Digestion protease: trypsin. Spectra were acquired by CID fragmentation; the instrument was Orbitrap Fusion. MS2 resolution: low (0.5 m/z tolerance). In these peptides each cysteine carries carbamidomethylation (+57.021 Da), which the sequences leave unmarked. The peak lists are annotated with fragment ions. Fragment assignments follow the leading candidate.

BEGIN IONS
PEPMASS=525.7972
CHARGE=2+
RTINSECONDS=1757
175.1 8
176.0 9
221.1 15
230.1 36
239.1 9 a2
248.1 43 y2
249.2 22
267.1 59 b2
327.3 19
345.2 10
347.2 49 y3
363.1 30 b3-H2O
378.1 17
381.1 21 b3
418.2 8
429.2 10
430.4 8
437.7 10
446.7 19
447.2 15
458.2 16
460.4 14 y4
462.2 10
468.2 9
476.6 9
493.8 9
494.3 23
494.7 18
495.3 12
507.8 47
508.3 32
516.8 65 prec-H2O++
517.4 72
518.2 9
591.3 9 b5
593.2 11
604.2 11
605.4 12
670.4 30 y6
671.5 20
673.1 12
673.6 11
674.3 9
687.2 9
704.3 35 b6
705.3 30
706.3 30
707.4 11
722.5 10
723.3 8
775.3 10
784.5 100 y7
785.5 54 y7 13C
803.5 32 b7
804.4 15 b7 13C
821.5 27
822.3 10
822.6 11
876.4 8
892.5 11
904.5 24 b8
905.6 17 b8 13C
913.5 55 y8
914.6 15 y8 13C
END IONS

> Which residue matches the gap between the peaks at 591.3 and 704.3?
The observed gap, 113.0, agrees with the residue mass of leucine or isoleucine (L/I), 113.1.

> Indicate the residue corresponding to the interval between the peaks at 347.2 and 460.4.
The distance between the peaks is 113.2, which fits the residue mass of leucine or isoleucine (L/I), 113.1.

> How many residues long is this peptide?
Residues: 9.

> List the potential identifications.
HENPLIVTK
Est. probability: 99%

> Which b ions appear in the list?
b2, b3, b5, b6, b7 and b8.

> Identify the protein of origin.
arginine--tRNA ligase (AB1Y20_016477, A0AB34IFZ3), residues 371 to 379.